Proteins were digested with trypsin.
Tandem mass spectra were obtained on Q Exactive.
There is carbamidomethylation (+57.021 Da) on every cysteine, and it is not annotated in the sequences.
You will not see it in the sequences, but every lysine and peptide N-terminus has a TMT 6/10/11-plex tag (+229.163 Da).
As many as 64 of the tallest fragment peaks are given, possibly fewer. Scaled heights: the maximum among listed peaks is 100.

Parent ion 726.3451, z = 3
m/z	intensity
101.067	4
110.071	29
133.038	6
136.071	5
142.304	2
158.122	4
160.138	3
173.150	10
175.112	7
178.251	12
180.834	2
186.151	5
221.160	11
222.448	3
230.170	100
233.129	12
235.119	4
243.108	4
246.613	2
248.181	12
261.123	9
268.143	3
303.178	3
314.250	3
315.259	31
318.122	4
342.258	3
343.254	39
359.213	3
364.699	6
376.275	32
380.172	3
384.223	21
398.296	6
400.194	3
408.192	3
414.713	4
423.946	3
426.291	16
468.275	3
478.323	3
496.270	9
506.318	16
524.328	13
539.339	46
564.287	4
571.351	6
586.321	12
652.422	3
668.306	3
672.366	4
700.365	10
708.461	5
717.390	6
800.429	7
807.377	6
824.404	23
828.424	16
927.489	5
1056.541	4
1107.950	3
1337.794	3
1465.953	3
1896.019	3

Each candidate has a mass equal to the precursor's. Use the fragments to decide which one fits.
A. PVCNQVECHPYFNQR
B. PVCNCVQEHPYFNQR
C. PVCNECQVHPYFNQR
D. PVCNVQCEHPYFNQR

PVCNQVECHPYFNQR, labeled A.

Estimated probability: 99%
Ion assignments: 110.071 -> imm. H, 230.170 -> tag ion, 303.178 -> y2+, 398.296 -> a2+, 400.194 -> y3-NH3+, 408.192 -> PYF internal, 426.291 -> b2+, 564.287 -> y4+, 586.321 -> b3+, 668.306 -> b9-H2O++, 672.366 -> a4+, 700.365 -> b4+, 800.429 -> a5+, 807.377 -> b11++, 824.404 -> y6+, 828.424 -> b5+, 927.489 -> b6+, 1056.541 -> b7+